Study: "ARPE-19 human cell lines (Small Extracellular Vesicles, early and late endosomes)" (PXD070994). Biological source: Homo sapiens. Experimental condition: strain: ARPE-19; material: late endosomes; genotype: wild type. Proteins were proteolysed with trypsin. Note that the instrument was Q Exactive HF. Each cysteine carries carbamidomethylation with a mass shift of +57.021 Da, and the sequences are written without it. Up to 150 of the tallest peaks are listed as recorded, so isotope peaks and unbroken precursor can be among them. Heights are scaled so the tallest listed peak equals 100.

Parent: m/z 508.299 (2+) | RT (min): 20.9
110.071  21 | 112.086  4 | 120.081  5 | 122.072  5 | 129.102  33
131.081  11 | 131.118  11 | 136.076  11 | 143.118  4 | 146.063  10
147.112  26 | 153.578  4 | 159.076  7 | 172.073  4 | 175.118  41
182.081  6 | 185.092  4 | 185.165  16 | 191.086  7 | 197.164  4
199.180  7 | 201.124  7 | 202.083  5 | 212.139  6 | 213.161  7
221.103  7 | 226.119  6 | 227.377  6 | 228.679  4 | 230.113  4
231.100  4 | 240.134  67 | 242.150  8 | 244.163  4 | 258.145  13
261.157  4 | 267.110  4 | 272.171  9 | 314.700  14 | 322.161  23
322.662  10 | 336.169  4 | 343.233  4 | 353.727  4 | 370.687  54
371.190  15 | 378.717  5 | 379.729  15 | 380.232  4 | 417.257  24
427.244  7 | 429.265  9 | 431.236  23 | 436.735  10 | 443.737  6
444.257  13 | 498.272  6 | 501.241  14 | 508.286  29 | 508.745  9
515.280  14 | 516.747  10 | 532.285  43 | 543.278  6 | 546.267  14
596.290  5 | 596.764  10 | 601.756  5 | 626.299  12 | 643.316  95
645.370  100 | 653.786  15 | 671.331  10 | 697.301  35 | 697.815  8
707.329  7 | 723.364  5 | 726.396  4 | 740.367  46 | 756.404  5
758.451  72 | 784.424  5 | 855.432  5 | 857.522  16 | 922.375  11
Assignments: Imm-R-NH3 112.086; a2+ 131.081; b2+ 159.076; y1+ 175.118; b3-H2O+ 240.134; b3+ 258.145; y6++ 379.729; y6++ 13C 380.232; y3+ 417.257; y7++ 429.265; y4+ 532.285; y5+ 645.370; y6+ 758.451; y7+ 857.522
Possible identities:
1. GTVIIDNKR	0.99
PTMs: none
Formula: C43H78N14O14
Calculated monoisotopic mass: 1014.5822 Da
Source protein: Serine/threonine-protein kinase 16 (STK16, O75716)
Protein's organism: Homo sapiens